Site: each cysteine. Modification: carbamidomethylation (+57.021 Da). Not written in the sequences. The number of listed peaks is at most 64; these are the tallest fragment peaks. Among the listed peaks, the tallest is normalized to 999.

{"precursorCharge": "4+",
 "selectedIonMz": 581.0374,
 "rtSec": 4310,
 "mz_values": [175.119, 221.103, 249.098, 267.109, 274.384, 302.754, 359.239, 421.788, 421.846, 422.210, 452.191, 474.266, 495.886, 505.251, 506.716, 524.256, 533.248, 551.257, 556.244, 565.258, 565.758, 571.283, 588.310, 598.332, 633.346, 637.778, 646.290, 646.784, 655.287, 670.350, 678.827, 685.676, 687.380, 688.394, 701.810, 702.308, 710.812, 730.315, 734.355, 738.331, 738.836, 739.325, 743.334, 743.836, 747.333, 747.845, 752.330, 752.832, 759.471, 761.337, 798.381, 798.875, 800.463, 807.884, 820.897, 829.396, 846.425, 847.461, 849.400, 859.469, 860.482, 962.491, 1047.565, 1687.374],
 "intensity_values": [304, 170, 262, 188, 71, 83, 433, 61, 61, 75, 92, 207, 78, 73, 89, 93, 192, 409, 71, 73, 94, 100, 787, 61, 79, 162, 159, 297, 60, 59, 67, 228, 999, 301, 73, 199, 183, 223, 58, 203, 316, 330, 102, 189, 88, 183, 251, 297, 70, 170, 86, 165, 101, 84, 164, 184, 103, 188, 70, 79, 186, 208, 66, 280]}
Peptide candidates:
* EHANVIQEAVYQTIVNDAIR plus a potassium ion in place of a proton (+37.956 Da), site not determined - fairly high
Measured neutral mass: 2320.120 Da
Annotation: y1 (175.119), b2-H2O (249.098), b2 (267.109), y3 (359.239), b4 (452.191), y4 (474.266), b9-H2O++ (506.716), b5-H2O (533.248), b5 (551.257), b10-H2O++ (556.244), b10++ (565.258), b10++ 13C (565.758), y5-NH3 (571.283), y5 (588.310), b11-H2O++ (637.778), b11++ (646.784), y6-NH3 (670.350), y6 (687.380), b12-H2O++ (701.810), b12-NH3++ (702.308), b12++ (710.812), b13-H2O++ (752.330), b13-NH3++ (752.832), b13++ (761.337), y7 (800.463), y14-NH3++ (820.897), y14++ (829.396)

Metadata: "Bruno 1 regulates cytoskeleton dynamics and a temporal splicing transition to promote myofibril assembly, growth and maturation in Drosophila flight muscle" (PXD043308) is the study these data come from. Derived from Drosophila melanogaster. Conditions of this sample: material: flight muscle. Digestion: trypsin. The fragmentation method was HCD, and the measurements were made on Q Exactive HF.